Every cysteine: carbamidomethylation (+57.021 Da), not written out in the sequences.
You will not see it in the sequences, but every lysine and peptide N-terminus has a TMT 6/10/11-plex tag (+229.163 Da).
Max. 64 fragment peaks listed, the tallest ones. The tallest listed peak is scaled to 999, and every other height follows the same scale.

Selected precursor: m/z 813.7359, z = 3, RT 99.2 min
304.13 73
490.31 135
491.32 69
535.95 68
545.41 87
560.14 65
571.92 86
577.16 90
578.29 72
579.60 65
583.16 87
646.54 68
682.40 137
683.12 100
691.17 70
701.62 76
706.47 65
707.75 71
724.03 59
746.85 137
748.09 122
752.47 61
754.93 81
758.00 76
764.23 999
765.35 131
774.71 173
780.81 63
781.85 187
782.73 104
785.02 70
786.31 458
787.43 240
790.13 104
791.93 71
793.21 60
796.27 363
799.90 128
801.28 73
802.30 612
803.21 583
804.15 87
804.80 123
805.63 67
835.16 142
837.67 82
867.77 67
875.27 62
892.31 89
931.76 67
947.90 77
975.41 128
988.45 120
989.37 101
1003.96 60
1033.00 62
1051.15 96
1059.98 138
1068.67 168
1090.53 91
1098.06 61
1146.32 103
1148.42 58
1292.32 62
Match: DM[Oxidation]AQMNDLQAQIEESNK, probability 0.70 / DMAQM[Oxidation]NDLQAQIEESNK, probability 0.15
The doubt is over which residue is modified.
Protein match: Unconventional myosin-XVIIIa (Myo18a, Q9JMH9)
Species: Mus musculus
Observed mass: 2438.186 Da
Identified fragments for the first candidate:
304.13 73 n/a
490.31 135 y2
491.32 69 n/a
535.95 68 n/a
545.41 87 n/a
560.14 65 n/a
571.92 86 n/a
577.16 90 y3
578.29 72 n/a
579.60 65 n/a
583.16 87 b8^2
646.54 68 n/a
682.40 137 b10^2
683.12 100 n/a
691.17 70 b4
701.62 76 n/a
706.47 65 y4
707.75 71 n/a
724.03 59 n/a
746.85 137 n/a
748.09 122 n/a
752.47 61 y11^2
754.93 81 n/a
758.00 76 n/a
764.23 999 n/a
765.35 131 n/a
774.71 173 n/a
780.81 63 n/a
781.85 187 n/a
782.73 104 n/a
785.02 70 n/a
786.31 458 n/a
787.43 240 n/a
790.13 104 n/a
791.93 71 n/a
793.21 60 n/a
796.27 363 n/a
799.90 128 n/a
801.28 73 n/a
802.30 612 n/a
803.21 583 n/a
804.15 87 n/a
804.80 123 n/a
805.63 67 n/a
835.16 142 n/a
837.67 82 n/a
867.77 67 n/a
875.27 62 y13^2
892.31 89 n/a
931.76 67 n/a
947.90 77 n/a
975.41 128 b15^2
988.45 120 n/a
989.37 101 n/a
1003.96 60 n/a
1033.00 62 n/a
1051.15 96 n/a
1059.98 138 n/a
1068.67 168 n/a
1090.53 91 n/a
1098.06 61 n/a
1146.32 103 n/a
1148.42 58 n/a
1292.32 62 n/a

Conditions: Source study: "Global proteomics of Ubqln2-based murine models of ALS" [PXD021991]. Species in the dataset: Homo sapiens and Mus musculus. The peptides come from proteins digested with trypsin. Fragmentation | CID. The fragment scans are low resolution (about ±0.5 m/z).